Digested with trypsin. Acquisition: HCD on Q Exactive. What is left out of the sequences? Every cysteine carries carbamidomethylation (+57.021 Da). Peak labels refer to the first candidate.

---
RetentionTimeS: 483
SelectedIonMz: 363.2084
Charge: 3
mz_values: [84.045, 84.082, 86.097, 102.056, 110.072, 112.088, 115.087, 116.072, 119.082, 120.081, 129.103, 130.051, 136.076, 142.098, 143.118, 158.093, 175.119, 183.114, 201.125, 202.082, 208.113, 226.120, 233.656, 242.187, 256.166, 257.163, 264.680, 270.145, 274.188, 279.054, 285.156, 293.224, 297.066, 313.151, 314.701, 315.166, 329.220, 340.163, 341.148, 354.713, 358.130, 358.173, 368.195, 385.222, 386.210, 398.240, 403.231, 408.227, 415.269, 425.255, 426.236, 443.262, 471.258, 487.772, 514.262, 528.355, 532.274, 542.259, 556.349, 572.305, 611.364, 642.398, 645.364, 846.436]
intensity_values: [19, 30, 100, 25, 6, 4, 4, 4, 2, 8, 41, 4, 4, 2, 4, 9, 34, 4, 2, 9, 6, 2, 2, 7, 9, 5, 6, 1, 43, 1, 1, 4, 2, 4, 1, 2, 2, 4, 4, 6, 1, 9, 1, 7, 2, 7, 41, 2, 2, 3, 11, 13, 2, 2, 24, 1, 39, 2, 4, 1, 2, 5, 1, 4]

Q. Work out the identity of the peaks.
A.
175.12	y1
274.19	y2
403.23	y3
532.27	y4
645.36	y5
846.44	y7
487.77	y8++
242.19	b2
329.22	b3
443.26	b4
556.35	b5
158.09	y1-NH3
257.16	y2-NH3
385.22	y3-H2O
386.21	y3-NH3
514.26	y4-H2O
425.26	b4-H2O
426.24	b4-NH3
415.27	a4
528.36	a5
202.08	internal-SN
315.17	internal-SNI
84.05	Imm-E-H2O
84.08	Imm-K-NH3
86.10	Imm-L/I
102.06	Imm-E
112.09	Imm-R-NH3

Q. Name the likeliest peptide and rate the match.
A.
1) LKSNIEEVR (very high)

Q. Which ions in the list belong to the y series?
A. y1, y2, y3, y4, y5, y7 and y8.

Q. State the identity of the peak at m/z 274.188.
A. The peak at m/z 274.188 comes from y2, that is, the last 2 residues (VR), charge 1+.

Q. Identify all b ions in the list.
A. b2, b3, b4 and b5.

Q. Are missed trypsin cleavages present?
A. Missed after K2; count 1.